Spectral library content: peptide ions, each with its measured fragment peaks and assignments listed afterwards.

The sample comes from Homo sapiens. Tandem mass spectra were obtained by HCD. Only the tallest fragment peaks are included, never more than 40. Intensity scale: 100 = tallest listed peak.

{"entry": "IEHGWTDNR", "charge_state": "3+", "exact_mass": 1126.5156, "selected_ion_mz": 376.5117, "moz": [110.071,129.102,130.065,156.076,159.091,175.119,183.014,195.087,213.991,215.138,221.103,249.098,256.002,267.108,272.135,273.028,284.009,289.161,298.153,306.119,313.024,324.129,332.166,334.955,352.124,369.665,371.546,404.188,443.201,464.202,490.204,490.713,492.196,498.717,505.236,507.720,510.204,583.354,691.311,748.335], "height": [25,14,47,5,5,13,9,7,7,10,12,32,6,26,12,6,70,100,17,9,44,8,7,5,6,8,6,36,12,6,11,6,6,12,35,7,6,6,8,45], "ion": ["Imm-H","","","","Imm-W","y1","","int(HG)","","a2","","int(EH-H2O)","","int(EH)","y2-NH3","","","y2","","int(EHG-H2O)","","int(EHG)","","","","","","y3","y7++","","","","","y8-H2O++","y4","y8++","","","y5","y6"]}
Confidence in the match: 0.99

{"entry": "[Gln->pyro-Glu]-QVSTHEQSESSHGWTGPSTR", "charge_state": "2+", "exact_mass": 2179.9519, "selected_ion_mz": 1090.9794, "moz": [110.071,175.119,460.251,508.251,517.272,518.235,536.246,570.293,618.320,637.293,665.288,682.316,793.346,804.399,861.419,861.467,880.378,891.893,935.413,942.415,985.933,991.412,998.480,1009.422,1068.971,1072.973,1081.977,1085.511,1096.453,1165.476,1172.543,1301.586,1302.555,1320.543,1377.567,1388.618,1499.652,1516.678,1563.640,1645.719], "height": [25,24,26,30,63,16,55,14,59,18,75,12,57,25,53,51,15,46,64,17,16,17,41,27,16,26,100,29,12,16,57,23,18,25,15,56,16,50,21,39], "ion": ["Imm-H","y1","y4","a5","y5","b5-H2O","b5","","y6","a6","b6","","b7","y7","y8","","b8","y16++","","y17++","y18++","b9-H2O","y9","b9","","","parent-H2O++","y10","b10","b11-H2O","y11","y12","","b12","b13","y13","y14-NH3","y14","b14","y15"]}
Confidence in the match: 0.99

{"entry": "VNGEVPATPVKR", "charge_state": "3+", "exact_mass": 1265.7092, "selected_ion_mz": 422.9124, "moz": [110.072,120.081,129.103,130.087,136.076,141.103,147.113,169.098,169.134,172.072,175.120,187.072,197.093,197.129,214.120,223.156,251.152,266.078,269.108,270.146,284.089,286.141,291.691,301.116,303.217,337.151,355.163,369.227,375.738,383.158,384.741,403.233,499.337,600.386,665.319,671.422,724.454,750.467,751.459,768.476], "height": [15,5,28,5,5,11,5,33,7,15,30,19,14,5,13,6,8,17,5,13,7,6,8,27,5,7,12,8,11,10,20,5,59,19,5,25,5,9,5,100], "ion": ["","","","","","int(PA-CO)","","int(PA)","int(VP-CO)","int(NG)","y1","int(GE)","b2-NH3","int(VP)","b2","","","","","int(PAT)","","int(GEV)","y5-H2O++","int(NGE)","y2","","","","y7-H2O++","b4-NH3","y7++","","y4","y5","","y6","","y7-H2O","","y7"]}
Confidence in the match: 0.99

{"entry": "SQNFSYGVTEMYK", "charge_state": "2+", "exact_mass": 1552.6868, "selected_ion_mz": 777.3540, "moz": [105.067,110.072,120.081,129.103,130.087,136.076,147.113,164.035,181.062,198.088,199.072,199.181,216.099,234.124,262.120,310.177,313.116,330.141,331.141,362.139,422.239,441.218,449.216,477.211,570.259,600.292,632.288,671.307,756.041,756.379,756.706,770.374,827.399,843.462,950.503,990.462,1067.557,1077.495,1224.561,1338.614], "height": [31,8,16,25,14,12,21,7,18,6,17,8,100,20,12,18,14,32,9,6,8,16,7,11,9,10,8,23,23,17,10,7,45,11,6,29,11,51,18,20], "ion": ["","","Imm-F","y1-H2O","y1-NH3","Imm-Y","y1","","","b2-H2O","b2-NH3","","b2","int(NF-CO)","int(NF)","y2","b3-NH3","b3","","int(TEM)","","y3","a4","b4","y4","","","y5","","","","y6","y7","","","y8","","y9","y10","y11"]}
Confidence in the match: 0.99

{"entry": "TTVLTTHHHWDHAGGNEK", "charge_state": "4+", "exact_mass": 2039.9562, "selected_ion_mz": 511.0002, "moz": [102.056,110.072,112.077,120.082,129.103,130.087,136.076,147.114,157.098,159.077,159.092,173.130,175.108,185.093,185.166,201.124,203.104,213.161,215.140,275.126,284.162,356.674,475.882,495.990,504.241,542.915,543.247,575.281,575.759,580.608,613.630,613.966,644.286,644.786,712.339,712.813,713.327,813.863,870.403,1013.446], "height": [14,67,18,19,87,100,19,38,27,11,13,37,53,40,40,17,39,15,10,14,13,17,10,11,28,18,27,32,17,32,14,22,14,17,17,10,16,23,10,13], "ion": ["Imm-E","Imm-H","","","y1-H2O","y1-NH3","","y1","","","Imm-W","int(TV-CO)","a2","b2-H2O","int(VL-CO)","int(TV)","b2","int(VL)","int(LT)","int(HH)","b3-H2O","y7++","","","y5","y14+++","y14+++ 13C","y6","y10++","y15+++","y16+++","y16+++ 13C","y11++","y11++ 13C","y7","y12++","","y14++","y15++","y9"]}
Confidence in the match: 0.99